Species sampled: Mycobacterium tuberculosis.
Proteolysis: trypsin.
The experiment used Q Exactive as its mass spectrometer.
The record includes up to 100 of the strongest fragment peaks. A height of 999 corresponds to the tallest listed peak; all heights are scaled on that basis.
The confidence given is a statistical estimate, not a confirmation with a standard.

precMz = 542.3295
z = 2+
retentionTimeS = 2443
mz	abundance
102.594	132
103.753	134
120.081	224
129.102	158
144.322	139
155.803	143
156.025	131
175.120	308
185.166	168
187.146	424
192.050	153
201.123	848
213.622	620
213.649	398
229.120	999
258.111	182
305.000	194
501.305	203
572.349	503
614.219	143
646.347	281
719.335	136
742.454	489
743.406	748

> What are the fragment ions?
y1 (175.12), a2 (201.12), b2 (229.12), y5 (501.31), y6 (572.35), y8 (742.45)

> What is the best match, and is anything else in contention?
EVIGIAAGVVR
Conf.: confident

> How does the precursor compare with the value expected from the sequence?
The deviation from the calculated m/z of 542.3297 is -0.3 ppm.

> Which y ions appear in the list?
y1, y5, y6 and y8.